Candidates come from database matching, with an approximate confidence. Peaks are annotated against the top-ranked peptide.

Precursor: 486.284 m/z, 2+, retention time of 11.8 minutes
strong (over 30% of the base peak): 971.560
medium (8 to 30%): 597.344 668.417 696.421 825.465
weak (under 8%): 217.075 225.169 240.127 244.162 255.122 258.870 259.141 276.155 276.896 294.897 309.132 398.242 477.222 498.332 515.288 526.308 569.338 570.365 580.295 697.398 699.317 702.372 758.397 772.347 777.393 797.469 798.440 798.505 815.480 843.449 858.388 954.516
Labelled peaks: 276.155 [y2 +EK] | 702.372 [y6] | 526.308 [b4] | 597.344 [b5 +A] | 696.421 [b6 +V] | 825.465 [b7 +E] | 798.440 [y7-NH3] | 668.417 [a6] | 971.560 [precursor]
Best match: RIQQAVEK (prob. 0.95)
Modifications: none
Chemical formula: C41H74N14O13
Theoretical neutral mass: 970.5560 Da
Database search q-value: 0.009
Neutral mass: 970.553 Da
Order not fixed by the main ion series: R1-I2

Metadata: The analysed material came from Oncorhynchus mykiss. Experimental condition: material: posterior intestinal mucosa; treatment: mock exposure (sterile tryptic soya broth); time: 3 days post exposure; extract: FASP tryptic digest. Digestion protease: trypsin. Mass spectrometer: TripleTOF 5600.